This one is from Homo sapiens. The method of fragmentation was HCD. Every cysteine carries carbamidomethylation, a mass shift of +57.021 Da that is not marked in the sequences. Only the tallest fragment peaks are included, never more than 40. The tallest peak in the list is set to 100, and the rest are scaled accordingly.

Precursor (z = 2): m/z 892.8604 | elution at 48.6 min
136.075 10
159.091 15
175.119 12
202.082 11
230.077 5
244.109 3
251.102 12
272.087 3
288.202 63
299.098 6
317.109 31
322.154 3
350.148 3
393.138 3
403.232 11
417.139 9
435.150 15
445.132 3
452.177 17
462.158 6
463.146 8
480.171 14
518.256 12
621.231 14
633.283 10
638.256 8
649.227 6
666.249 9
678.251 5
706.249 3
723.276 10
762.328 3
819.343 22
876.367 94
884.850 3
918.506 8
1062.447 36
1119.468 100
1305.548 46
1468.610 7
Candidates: {"SNN(+0.98)YWGWGGEDDDLR": 0.70, "SN(+0.98)NYWGWGGEDDDLR": 0.25}
Source protein: Beta-1,4-galactosyltransferase 4 (B4GALT4, O60513)
Assignments (first sequence):
mz,ion
136.075,Imm-Y
159.091,Imm-W
175.119,y1
202.082,b2
230.077,NN(+0.98) internal
244.109,WG internal
288.202,y2
299.098,b3-H2O
317.109,b3
322.154,YW-CO internal
350.148,YW internal
393.138,NN(+0.98)Y internal
403.232,y3
452.177,a4
462.158,b4-H2O
463.146,b4-NH3
480.171,b4
518.256,y4
633.283,y5
638.256,a5
649.227,b5-NH3
666.249,b5
706.249,b6-NH3
723.276,b6
762.328,y6
819.343,y7
876.367,y8
1062.447,y9
1119.468,y10
1305.548,y11
1468.610,y12